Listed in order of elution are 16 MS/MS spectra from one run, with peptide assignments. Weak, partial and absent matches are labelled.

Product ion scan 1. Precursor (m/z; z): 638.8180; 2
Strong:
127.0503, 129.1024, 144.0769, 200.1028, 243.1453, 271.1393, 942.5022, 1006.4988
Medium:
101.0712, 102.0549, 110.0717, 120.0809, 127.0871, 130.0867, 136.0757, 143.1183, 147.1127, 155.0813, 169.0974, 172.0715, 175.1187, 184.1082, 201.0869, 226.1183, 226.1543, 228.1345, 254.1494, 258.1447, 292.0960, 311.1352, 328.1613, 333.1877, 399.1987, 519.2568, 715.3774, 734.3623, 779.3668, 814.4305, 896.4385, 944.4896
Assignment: (+57.02)-NVGAVLM(+15.99)GEGTR (85%)
Chemical formula: C51H89N17O19S
Order taken from the database: L6-M7, G8-E9, G10-T11
Peaks accounted for: 102.0549 imm E, 144.0769 a1, 172.0715 b1, 175.1187 y1, 228.1345 internal-VGA, 243.1453 a2, 271.1393 b2, 311.1352 b3-NH3, 328.1613 b3, 333.1877 y3, 399.1987 b4, 519.2568 y5, 715.3774 y7-CH4SO, 779.3668 y7, 942.5022 y10-CH4SO, 1006.4988 y10

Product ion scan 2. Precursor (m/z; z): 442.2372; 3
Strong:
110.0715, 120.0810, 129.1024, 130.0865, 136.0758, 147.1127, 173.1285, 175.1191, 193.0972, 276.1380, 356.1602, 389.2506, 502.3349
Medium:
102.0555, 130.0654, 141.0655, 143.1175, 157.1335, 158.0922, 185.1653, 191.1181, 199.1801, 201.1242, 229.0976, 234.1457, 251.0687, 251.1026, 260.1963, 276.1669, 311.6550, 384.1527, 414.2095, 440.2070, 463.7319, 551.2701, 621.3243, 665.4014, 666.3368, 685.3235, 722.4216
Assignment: (+57.02)-RAEHAAEGVLSK (35%) or RAE(+57.02)HAAEGVLSK (20%)
The site of the modification is ambiguous.
Peaks accounted for (best match): 102.0555 imm E, 110.0715 imm H, 129.1024 y1-H2O, 130.0865 y1-NH3, 147.1127 y1, 234.1457 y2, 276.1380 b4++, 311.6550 b5++, 414.2095 b3, 440.2070 b8++, 551.2701 b4

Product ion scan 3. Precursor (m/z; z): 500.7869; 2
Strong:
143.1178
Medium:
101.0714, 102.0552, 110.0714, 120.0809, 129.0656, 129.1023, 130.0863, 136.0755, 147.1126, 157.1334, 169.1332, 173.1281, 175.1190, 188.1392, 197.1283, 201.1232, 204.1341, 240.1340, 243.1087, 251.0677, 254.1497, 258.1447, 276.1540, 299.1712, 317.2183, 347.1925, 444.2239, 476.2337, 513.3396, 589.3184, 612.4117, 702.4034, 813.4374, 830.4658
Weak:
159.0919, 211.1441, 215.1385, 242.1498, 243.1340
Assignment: (+57.02)-LQLLEAEK (90%)
Chemical formula: C44H77N11O15
Order taken from the database: none
Peaks accounted for: 101.0714 imm Q, 102.0552 imm E, 129.1023 y1-H2O, 130.0863 y1-NH3, 143.1178 a1, 147.1126 y1, 215.1385 internal-LE-CO, 242.1498 internal-QL, 243.1340 internal-LE, 258.1447 y2-H2O, 276.1540 y2, 299.1712 b2, 347.1925 y3, 476.2337 y4, 589.3184 y5, 702.4034 y6, 813.4374 y7-NH3, 830.4658 y7

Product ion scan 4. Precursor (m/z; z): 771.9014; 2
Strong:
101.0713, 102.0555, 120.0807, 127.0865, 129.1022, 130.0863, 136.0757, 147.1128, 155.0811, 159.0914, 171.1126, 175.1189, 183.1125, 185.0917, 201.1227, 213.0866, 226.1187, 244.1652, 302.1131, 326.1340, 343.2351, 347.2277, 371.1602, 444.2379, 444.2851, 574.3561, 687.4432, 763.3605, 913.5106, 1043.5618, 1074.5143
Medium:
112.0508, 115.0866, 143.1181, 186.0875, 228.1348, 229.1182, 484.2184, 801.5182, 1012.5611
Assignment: EVDWVGQNAVTPVK via the M+1 peak (90%)
Chemical formula: C69H108N18O22
Order taken from the database: E1-V2, D3-V5, G6-V10, P12-V13
Peaks accounted for: 101.0713 imm Q, 102.0555 a1, 129.1022 y1-H2O, 130.0863 y1-NH3, 147.1128 y1, 159.0914 imm W, 201.1227 a2, 229.1182 b2, 326.1340 b3-H2O, 343.2351 y3, 444.2851 y4, 913.5106 y9

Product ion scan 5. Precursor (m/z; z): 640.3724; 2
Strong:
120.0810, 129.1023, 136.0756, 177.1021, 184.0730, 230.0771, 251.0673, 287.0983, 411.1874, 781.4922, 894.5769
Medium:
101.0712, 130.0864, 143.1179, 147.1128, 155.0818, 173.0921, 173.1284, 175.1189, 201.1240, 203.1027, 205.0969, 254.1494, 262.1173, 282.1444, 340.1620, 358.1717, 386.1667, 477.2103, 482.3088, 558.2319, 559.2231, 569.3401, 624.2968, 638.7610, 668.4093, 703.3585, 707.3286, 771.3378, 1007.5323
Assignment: (+57.02)-GDGVILVSPPLR (65%) or GD(+57.02)GVILVSPPLR (10%)
The site of the modification is ambiguous.
Peaks accounted for (best match): 175.1189 y1, 230.0771 b2, 282.1444 internal-SPP, 287.0983 b3, 358.1717 a4, 386.1667 b4, 482.3088 y4, 569.3401 y5, 668.4093 y6, 781.4922 y7, 894.5769 y8

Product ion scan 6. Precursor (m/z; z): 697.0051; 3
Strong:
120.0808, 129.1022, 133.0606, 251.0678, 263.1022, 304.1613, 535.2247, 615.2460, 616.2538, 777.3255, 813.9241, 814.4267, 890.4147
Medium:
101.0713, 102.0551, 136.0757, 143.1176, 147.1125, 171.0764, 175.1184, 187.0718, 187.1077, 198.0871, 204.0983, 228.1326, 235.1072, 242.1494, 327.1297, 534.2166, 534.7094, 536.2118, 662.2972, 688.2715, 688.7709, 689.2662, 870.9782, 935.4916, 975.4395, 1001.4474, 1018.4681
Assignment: DVASDVKEAVVGAADDAEGAAK via the M+1 peak (50%)
Peaks accounted for: 102.0551 imm E, 129.1022 y1-H2O, 147.1125 y1, 187.1077 a2, 975.4395 y11

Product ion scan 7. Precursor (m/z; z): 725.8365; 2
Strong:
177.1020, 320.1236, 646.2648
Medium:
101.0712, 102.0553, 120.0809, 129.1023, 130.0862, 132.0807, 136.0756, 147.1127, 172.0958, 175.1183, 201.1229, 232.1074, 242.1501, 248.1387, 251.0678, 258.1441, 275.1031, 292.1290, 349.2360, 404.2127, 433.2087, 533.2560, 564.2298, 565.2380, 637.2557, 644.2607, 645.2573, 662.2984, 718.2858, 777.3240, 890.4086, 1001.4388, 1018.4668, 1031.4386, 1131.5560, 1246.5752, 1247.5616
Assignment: (+57.02)-FDIQLDEEGAEK (85%)
Chemical formula: C62H95N15O25
Order taken from the database: G9-E11
Peaks accounted for: 101.0712 imm Q, 102.0553 imm E, 120.0809 imm F, 129.1023 y1-H2O, 130.0862 y1-NH3, 147.1127 y1, 177.1020 a1, 242.1501 internal-IQ, 258.1441 y2-H2O, 292.1290 a2, 320.1236 b2, 404.2127 y4, 433.2087 b3, 533.2560 y5, 662.2984 y6, 777.3240 y7, 890.4086 y8, 1001.4388 y9-NH3, 1018.4668 y9, 1131.5560 y10, 1246.5752 y11

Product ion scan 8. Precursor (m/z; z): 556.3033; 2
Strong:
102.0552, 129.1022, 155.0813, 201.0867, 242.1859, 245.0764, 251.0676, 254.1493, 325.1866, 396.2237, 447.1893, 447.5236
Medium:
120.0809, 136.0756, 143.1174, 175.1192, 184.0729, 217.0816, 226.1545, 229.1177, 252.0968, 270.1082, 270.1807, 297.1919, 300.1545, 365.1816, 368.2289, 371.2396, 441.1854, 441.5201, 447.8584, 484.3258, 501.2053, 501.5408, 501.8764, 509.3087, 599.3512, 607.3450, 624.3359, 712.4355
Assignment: unknown

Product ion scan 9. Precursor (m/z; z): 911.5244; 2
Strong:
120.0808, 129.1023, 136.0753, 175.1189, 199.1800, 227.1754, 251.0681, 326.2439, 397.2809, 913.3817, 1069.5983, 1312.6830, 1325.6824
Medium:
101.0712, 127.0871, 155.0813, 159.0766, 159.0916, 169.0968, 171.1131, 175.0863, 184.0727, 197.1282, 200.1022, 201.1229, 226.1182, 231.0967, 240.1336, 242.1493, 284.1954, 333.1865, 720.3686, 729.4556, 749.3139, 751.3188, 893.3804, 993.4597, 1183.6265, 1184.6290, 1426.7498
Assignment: IIVAIENPQDIVAISAR (99%)
Chemical formula: C81H140N22O25
Order taken from the database: E6-N7, P8-D10, I11-I14, S15-A16
Peaks accounted for: 101.0712 imm Q, 175.1189 y1, 199.1800 a2, 227.1754 b2, 284.1954 internal-IVA, 326.2439 b3, 333.1865 y3, 397.2809 b4, 729.4556 y7, 1069.5983 y10, 1312.6830 y12

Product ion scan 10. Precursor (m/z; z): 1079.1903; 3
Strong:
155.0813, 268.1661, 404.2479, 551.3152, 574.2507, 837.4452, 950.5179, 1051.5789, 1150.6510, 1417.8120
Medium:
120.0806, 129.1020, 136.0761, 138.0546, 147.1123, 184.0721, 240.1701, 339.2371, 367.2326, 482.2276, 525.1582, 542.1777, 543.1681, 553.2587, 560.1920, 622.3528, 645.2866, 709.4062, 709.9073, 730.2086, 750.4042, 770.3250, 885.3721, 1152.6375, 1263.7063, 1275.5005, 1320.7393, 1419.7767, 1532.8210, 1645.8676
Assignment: QDGDGSPLSM(+15.99)EAASAGVNNPGLVTLSQAFGSIK via the M+1 peak (90%) or QDGDGSPLSM(+15.99)EAASAGVNN(+0.98)PGLVTLSQAFGSIK (5%)
Either deamidation, or the instrument picked a heavier isotope.
Chemical formula: C136H220N38O51S
Order taken from the database: Q1-S6, P7-L8, S9-A13, S14-V17, G30-I32
Peaks accounted for (best match): 120.0806 imm F, 129.1020 y1-H2O, 147.1123 y1, 155.0813 internal-PG, 268.1661 internal-PGL, 367.2326 internal-PGLV, 404.2479 y4, 542.1777 b6-H2O, 543.1681 b6-NH3, 551.3152 y5, 560.1920 b6, 574.2507 internal-PLSM(+15.99)E, 622.3528 y6, 645.2866 internal-PLSM(+15.99)EA, 709.4062 y14++, 709.9073 y14++ iso1, 750.4042 y7, 770.3250 b8, 837.4452 y8, 950.5179 y9, 1051.5789 y10, 1150.6510 y11, 1263.7063 y12, 1275.5005 b13, 1320.7393 y13, 1417.8120 y14, 1645.8676 y16

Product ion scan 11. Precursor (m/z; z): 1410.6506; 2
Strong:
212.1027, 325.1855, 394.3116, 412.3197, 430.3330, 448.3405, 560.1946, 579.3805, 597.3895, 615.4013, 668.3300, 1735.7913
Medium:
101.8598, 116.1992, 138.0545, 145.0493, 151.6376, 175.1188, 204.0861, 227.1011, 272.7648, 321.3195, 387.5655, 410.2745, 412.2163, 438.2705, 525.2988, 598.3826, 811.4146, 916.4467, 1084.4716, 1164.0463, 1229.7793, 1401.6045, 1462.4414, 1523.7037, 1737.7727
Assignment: IPNLSPEM(+15.99)ADPDNAVDDLLDSTFASR via the M+1 peak (90%)
Chemical formula: C119H187N31O46S
Order taken from the database: I1-N3, P6-D10, P11-D12, N13-D20, S21-S25
Peaks accounted for: 175.1188 y1, 325.1855 b3, 410.2745 a4, 412.2163 internal-PNLS, 438.2705 b4, 525.2988 b5, 560.1946 internal-PEM(+15.99)AD, 668.3300 y6, 1084.4716 b10, 1401.6045 prec-NH3++, 1523.7037 y14, 1735.7913 y16

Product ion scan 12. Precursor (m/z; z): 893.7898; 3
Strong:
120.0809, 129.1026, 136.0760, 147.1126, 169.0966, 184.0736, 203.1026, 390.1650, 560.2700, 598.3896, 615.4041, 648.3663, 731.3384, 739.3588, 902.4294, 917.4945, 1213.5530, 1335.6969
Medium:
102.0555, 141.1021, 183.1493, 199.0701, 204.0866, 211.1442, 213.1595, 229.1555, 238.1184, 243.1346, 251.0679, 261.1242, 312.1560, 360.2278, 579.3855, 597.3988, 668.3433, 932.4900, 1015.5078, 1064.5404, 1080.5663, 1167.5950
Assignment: LPGSDTPAYLESLPASYGFDPLGLAK (90%)
Chemical formula: C124H187N27O39
Order taken from the database: L1-P2, G3-A8, E11-L13, P14-A15, G18-D20, P21-A25
Peaks accounted for: 102.0555 imm E, 120.0809 imm F, 129.1026 y1-H2O, 136.0760 imm Y, 141.1021 internal-PA-CO, 147.1126 y1, 169.0966 internal-PA, 183.1493 a2, 211.1442 b2, 243.1346 internal-LE, 598.3896 y6, 668.3433 y13++, 739.3588 b8, 902.4294 b9, 917.4945 y9, 1015.5078 b10, 1080.5663 y10, 1167.5950 y11, 1213.5530 b12-H2O, 1335.6969 y13

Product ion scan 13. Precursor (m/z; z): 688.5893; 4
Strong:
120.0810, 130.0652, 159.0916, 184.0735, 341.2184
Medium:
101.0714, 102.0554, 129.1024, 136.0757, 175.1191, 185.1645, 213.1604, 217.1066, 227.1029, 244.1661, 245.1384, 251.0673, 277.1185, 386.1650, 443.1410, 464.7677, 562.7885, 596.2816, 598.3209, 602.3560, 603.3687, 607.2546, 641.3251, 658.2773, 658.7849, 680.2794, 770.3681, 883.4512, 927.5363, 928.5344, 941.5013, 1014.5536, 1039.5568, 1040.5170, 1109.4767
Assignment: IVGVNDPDDDSLVWWGVIEDGQPPK via the M+1 peak (90%)
Chemical formula: C124H184N30O41
Order taken from the database: I1-V2, G3-D6, P7-V17, D20-Q22, P24-K25
Peaks accounted for: 101.0714 imm Q, 102.0554 imm E, 129.1024 y1-H2O, 159.0916 imm W, 185.1645 a2, 213.1604 b2, 244.1661 y2, 341.2184 y3, 386.1650 internal-GVND, 443.1410 internal-DPDD, 598.3209 b6, 641.3251 y6, 770.3681 y7, 883.4512 y8, 1109.4767 b11-H2O

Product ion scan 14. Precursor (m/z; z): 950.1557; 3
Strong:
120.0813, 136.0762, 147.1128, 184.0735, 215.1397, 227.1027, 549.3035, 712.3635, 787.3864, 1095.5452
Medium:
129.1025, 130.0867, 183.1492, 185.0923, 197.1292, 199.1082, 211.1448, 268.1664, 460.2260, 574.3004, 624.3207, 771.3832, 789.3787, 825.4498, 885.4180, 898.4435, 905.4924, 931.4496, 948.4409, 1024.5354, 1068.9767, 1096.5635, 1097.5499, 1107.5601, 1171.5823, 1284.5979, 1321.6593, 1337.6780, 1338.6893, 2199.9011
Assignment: EIPLPHEFLFNPELM(+15.99)AQLYPSFAK via the M+1 peak (90%)
Chemical formula: C136H199N29O36S
Order taken from the database: E1-N11, P12-L14, A16-Q17, P20-A23
Peaks accounted for: 120.0813 imm F, 129.1025 y1-H2O, 130.0867 y1-NH3, 136.0762 imm Y, 147.1128 y1, 183.1492 internal-IP-CO, 185.0923 internal-PS, 199.1082 internal-PE-CO, 211.1448 internal-IP, 215.1397 a2, 227.1027 internal-PE, 549.3035 y5, 574.3004 internal-PLPHE, 712.3635 y6, 771.3832 internal-PHEFLF, 825.4498 y7, 1024.5354 y9, 1171.5823 y10, 1337.6780 b11, 1338.6893 b11 iso1

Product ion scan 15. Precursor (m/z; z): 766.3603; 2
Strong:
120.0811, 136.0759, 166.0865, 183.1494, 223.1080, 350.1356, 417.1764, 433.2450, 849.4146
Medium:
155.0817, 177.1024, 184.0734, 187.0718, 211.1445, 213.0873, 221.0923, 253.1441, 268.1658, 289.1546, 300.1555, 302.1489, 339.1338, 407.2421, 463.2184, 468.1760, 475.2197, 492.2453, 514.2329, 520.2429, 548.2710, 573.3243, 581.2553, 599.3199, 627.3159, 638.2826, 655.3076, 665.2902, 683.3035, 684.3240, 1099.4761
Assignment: YGELGYPGFDPLGF (99%)
Chemical formula: C75H98N14O21
Order taken from the database: Y1-G2, P7-F9, P11-L12
Peaks accounted for: 120.0811 imm F, 136.0759 imm Y, 155.0817 internal-PG, 166.0865 y1, 183.1494 internal-PL-CO, 187.0718 internal-GE, 211.1445 internal-PL, 213.0873 internal-DP, 221.0923 b2, 223.1080 y2, 268.1658 internal-PLG, 300.1555 internal-GEL, 302.1489 internal-PGF, 350.1356 b3, 417.1764 internal-PGFD, 433.2450 y4, 463.2184 b4, 492.2453 a5, 514.2329 internal-PGFDP, 520.2429 b5, 548.2710 y5, 627.3159 internal-PGFDPL, 655.3076 a6, 665.2902 b6-H2O, 683.3035 b6, 849.4146 y8, 1099.4761 b10

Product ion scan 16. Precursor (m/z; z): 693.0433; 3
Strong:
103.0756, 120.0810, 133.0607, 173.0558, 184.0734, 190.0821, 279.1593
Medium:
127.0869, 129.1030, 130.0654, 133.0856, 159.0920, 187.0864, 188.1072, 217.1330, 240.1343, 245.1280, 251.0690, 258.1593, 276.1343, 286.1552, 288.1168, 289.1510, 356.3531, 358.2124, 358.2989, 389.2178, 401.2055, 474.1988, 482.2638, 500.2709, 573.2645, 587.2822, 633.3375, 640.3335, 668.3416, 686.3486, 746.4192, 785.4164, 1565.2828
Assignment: VWTADLVPFLFQLVGTVGN via the M+1 peak (90%)
Chemical formula: C100H150N22O26
Order taken from the database: V1-W2, T3-D5, P8-T16
Peaks accounted for: 120.0810 imm F, 133.0607 y1, 159.0920 imm W, 173.0558 y2-NH3, 190.0821 y2, 258.1593 a2, 286.1552 b2, 288.1168 internal-TAD, 289.1510 y3, 358.2124 internal-PFL, 389.2178 internal-LFQ, 401.2055 internal-TADL, 474.1988 internal-WTAD, 573.2645 b5, 633.3375 internal-PFLFQ, 668.3416 b6-H2O, 686.3486 b6, 746.4192 internal-PFLFQL, 785.4164 b7

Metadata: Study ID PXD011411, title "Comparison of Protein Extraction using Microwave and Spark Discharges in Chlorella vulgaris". The sample comes from Chlorella vulgaris. Sample details: material: whole cells; treatment: spark discharge; extract: pellet; time: directly processed. Enzyme: trypsin. The mass spectrometer used was Q Exactive, with HCD as the fragmentation method.